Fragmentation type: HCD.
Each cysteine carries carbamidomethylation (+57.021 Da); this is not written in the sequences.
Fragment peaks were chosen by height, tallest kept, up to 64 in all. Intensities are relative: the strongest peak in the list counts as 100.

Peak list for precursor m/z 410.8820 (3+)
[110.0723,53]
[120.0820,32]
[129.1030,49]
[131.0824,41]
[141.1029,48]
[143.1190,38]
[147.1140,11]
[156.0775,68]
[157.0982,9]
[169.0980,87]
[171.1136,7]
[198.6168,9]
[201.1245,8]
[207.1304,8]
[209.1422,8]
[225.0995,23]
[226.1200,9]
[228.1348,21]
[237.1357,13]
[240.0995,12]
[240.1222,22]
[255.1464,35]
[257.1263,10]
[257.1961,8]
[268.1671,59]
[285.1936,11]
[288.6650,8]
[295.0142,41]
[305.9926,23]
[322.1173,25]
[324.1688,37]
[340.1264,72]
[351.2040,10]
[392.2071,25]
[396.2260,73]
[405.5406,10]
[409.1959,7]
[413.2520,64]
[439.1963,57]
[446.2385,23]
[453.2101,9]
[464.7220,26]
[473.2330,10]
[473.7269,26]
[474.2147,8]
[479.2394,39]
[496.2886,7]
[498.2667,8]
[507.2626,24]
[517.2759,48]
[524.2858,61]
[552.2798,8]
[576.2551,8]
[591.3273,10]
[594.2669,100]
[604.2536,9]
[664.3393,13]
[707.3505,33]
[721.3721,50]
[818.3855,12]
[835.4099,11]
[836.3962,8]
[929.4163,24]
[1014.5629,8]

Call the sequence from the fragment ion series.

The neutral mass is 1229.624 Da for the 3+ precursor at m/z 410.8820.

y ions in order from the C-terminus, measured from water plus a proton (19.018):
y1 156.0775: +137.0597 = H
y2 255.1464: +99.0689 = V
y3 392.2071: +137.0607 = H
y4 479.2394: +87.0323 = S
y5 594.2669: +115.0275 = D
y6 707.3505: +113.0836 = L/I
y7 835.4099: +128.0594 = Q
Intact peptide (MH+) less the final y ion: 395.22 = an unread stretch

b ladder from the N-terminus, baseline proton = 1.007:
b2 169.0980: +168.0907 = possibly A + P (order not shown)
b3 268.1671: +99.0691 = V
b4 396.2260: +128.0589 = Q
b5 524.2858: +128.0598 = Q

Reading, N- to C-terminus: (168.0907 Da)VQQLDSHVH (unresolved stretches are given as masses). L stands for leucine or isoleucine, which have the same mass.

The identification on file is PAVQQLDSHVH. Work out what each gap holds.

- PA: calculated 168.090, observed 168.0907
Calculated mass 1229.615 Da; observed 1229.624 Da.

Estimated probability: 99%
Fragment ions:
110.07 → imm. H
141.10 → a2
143.12 → int. AV-CO
156.08 → y1
169.10 → b2
171.11 → int. AV
225.10 → int. SH
228.13 → int. VQ
237.14 → y2-H2O
240.12 → y4++
255.15 → y2
257.13 → int. QQ
268.17 → b3
322.12 → int. DSH-H2O
324.17 → int. SHV
340.13 → int. DSH
392.21 → y3
396.23 → b4
439.20 → int. DSHV
453.21 → int. LDSH
473.23 → y8-H2O++
473.73 → y8-NH3++
479.24 → y4
496.29 → a5
507.26 → b5-NH3
524.29 → b5
576.26 → y5-H2O
594.27 → y5
707.35 → y6
818.39 → y7-NH3
835.41 → y7